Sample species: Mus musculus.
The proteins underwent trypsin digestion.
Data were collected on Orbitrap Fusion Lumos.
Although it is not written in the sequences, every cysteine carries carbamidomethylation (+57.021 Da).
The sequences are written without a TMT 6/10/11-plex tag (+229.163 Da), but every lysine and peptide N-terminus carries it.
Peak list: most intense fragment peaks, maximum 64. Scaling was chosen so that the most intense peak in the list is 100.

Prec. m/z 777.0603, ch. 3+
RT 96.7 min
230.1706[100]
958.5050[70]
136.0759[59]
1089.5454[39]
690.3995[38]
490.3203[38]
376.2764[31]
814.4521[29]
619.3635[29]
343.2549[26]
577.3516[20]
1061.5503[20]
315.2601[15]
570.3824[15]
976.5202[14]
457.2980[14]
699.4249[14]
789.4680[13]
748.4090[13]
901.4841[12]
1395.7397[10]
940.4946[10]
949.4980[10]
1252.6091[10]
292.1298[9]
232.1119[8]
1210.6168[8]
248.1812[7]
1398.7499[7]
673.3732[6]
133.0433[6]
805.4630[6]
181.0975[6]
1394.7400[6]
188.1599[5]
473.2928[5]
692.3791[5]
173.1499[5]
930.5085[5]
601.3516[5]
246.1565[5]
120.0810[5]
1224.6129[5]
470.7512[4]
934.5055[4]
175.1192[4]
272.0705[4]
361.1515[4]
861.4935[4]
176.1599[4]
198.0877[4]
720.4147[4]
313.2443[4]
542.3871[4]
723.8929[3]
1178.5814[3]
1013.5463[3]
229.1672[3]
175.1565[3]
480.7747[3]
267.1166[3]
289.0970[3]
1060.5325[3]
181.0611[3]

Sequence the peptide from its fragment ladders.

Taking the precursor at m/z 777.0603 with its charge of 3+, we get a neutral mass of 2328.159 Da.

Reading the y ions from the C-terminus, with water plus a proton (19.018) as the start:
y1 376.2764: +357.2586 = K(+229.16)
y2 490.3203: +114.0439 = N
y3 619.3635: +129.0432 = E
y4 690.3995: +71.0360 = A
y5 789.4680: +99.0685 = V
y6 949.4980: +160.0300 = C(+57.02)
Remaining mass between the last y ion and MH+: 1379.67 = a gap (residues unknown)

b series (read from the N-terminus; start 1.007, a proton):
b1 343.2549: +342.2476 = L/I with the terminal +229.16
b2 457.2980: +114.0431 = N
b3 570.3824: +113.0844 = L/I
b4 699.4249: +129.0425 = E
b5 814.4521: +115.0272 = D
b6 901.4841: +87.0320 = S
b7 958.5050: +57.0209 = G
b8 1089.5454: +131.0404 = M
b9 1252.6091: +163.0637 = Y

The complement of y 949.4980 lies 128.07 from b 1252.6091: Q

The matched sequence, LNLEDSGMYQCVAENK, has a theoretical mass of 2328.150 Da. Telling L from I takes more than these masses.

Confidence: firm
What each peak is: 376.2764 [y1], 490.3203 [y2], 619.3635 [y3], 690.3995 [y4], 789.4680 [y5], 949.4980 [y6], 343.2549 [b1], 457.2980 [b2], 570.3824 [b3], 699.4249 [b4], 814.4521 [b5], 901.4841 [b6], 958.5050 [b7], 1089.5454 [b8], 1252.6091 [b9], 473.2928 [y2-NH3], 601.3516 [y3-H2O], 673.3732 [y4-NH3], 1060.5325 [y7-NH3], 940.4946 [b7-H2O], 315.2601 [a1], 542.3871 [a3], 930.5085 [a7], 1061.5503 [a8], 1224.6129 [a9], 289.0970 [internal QC], 292.1298 [internal YQ], 133.0433 [imm. C(cam)], 136.0759 [imm. Y], 230.1706 [cleaved tag]